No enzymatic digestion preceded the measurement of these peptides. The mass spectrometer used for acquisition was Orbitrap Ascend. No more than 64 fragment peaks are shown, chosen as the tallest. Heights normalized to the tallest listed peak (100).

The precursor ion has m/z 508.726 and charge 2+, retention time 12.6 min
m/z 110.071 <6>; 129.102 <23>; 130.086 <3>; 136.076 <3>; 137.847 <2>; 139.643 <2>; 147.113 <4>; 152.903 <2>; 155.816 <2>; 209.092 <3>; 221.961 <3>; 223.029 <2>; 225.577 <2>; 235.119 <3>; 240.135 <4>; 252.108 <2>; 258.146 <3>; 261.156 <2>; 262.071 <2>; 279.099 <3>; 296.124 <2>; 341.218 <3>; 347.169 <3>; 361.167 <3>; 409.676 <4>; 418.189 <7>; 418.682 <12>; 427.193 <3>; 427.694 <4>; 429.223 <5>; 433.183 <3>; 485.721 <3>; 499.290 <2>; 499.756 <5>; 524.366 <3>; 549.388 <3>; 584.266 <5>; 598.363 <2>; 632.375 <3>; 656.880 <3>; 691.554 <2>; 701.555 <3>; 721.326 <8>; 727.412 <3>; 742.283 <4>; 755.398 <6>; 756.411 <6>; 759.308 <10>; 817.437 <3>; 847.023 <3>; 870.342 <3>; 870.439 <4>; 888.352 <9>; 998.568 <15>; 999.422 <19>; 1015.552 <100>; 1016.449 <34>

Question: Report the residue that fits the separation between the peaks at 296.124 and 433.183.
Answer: The spacing of 137.059 matches histidine (H), whose residue mass is 137.059.

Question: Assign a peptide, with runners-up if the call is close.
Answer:
1. KEGGPDHNY, probability 99%

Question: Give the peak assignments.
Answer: 1016.449 is precursor, 759.308 is y7, 888.352 is y8, 721.326 is b7, 418.189 is b8(2+), 110.071 is immonium H, 584.266 is b6, 742.283 is y7-NH3, 240.135 is b2-H2O, 409.676 is b8-NH3(2+), 870.342 is y8-H2O, 258.146 is b2, 361.167 is b7(2+), 433.183 is y3, 279.099 is y2-NH3, 136.076 is immonium Y, 296.124 is y2

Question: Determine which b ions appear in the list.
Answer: b2, b6, b7 and b8.

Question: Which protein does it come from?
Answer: Low-density lipoprotein receptor-related protein 4 (LRP4, O75096), residues 1794 to 1802.

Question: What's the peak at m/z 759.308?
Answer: mz=759.308; ion=y7; description=the last 7 residues (GGPDHNY), charge 1+